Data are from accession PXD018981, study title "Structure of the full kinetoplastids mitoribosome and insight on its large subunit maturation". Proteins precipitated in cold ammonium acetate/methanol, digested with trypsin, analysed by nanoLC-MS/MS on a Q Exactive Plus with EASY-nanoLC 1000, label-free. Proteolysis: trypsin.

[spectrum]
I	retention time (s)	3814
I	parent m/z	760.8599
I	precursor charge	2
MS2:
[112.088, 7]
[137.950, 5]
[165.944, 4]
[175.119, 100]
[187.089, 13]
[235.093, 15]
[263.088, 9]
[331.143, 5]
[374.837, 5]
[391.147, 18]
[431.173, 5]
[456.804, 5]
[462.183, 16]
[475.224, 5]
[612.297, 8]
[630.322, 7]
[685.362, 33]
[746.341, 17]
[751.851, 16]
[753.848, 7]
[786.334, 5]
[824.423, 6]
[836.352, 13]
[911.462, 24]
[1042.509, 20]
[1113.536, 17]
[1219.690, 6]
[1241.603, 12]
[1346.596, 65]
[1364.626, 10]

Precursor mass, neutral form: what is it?
The m/z less the proton mass (1.00728), all multiplied by 2, is 1519.705 Da.

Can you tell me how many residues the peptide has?
It contains 13 residues.

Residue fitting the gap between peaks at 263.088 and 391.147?
Gap of 128.059 observed, consistent with residue mass 128.059 for glutamine (Q).

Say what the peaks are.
{"y1+": 175.12, "y4+": 475.22, "y6+": 685.36, "b2+": 263.09, "b3+": 391.15, "b4+": 462.18, "b7+": 836.35, "b12+": 1346.60, "y8-NH3+": 911.46, "y9-NH3+": 1042.51, "y10-NH3+": 1113.54, "y11-NH3+": 1241.60, "a2+": 235.09, "parent-H2O++": 751.85, "MQA internal": 331.14, "imm R-NH3": 112.09}

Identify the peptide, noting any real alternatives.
MMQAMSRPLNADR (prob. 0.99)

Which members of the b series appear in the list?
b2, b3, b4, b7 and b12.

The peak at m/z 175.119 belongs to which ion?
The peak at m/z 175.119 belongs to y1+, i.e. the last residue (R), charge 1+.

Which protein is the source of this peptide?
Enoyl-CoA hydratase/isomerase domain-containing protein (C3747_85g224, A0A2V2WJM7, Trypanosoma cruzi), residues 221 to 233 (other genes whose proteins hold it: 3).

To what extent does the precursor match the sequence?
m/z (calc) = 760.8602; error = -0.3 ppm.